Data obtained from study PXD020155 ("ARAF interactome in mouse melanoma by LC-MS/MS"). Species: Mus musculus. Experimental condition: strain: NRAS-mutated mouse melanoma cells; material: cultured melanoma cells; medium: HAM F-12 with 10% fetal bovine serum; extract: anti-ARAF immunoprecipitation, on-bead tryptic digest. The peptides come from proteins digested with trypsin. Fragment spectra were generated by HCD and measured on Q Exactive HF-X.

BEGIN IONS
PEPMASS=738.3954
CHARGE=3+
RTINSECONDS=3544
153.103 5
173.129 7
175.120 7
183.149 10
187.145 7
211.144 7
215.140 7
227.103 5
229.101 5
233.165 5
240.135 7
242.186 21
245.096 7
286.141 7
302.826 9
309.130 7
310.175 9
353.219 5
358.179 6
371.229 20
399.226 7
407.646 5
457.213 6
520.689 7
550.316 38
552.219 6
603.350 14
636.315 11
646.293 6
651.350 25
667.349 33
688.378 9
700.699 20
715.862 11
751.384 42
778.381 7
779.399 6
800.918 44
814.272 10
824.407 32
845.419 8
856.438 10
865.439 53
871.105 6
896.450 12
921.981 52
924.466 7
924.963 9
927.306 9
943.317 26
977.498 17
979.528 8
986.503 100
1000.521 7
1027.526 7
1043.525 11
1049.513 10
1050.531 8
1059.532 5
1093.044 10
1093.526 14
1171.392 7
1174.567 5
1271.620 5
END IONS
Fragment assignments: [(175.12, "y1"), (242.19, "b2"), (353.22, "b3-H2O"), (371.23, "b3"), (550.32, "y9 2+"), (651.35, "y11 2+"), (700.70, "y18 3+"), (715.86, "y12 2+"), (751.38, "y13 2+"), (800.92, "y14 2+"), (856.44, "y15-H2O 2+"), (865.44, "y15 2+"), (921.98, "y16 2+"), (977.50, "y17-H2O 2+"), (986.50, "y17 2+")]
Best match: LKELEVAESDGQVELERLR
Match confidence: 0.99
Modified residues: none; Formula: C94H161N27O34; Precursor mass error: -2.5 ppm; Share of listed intensity explained: 51%; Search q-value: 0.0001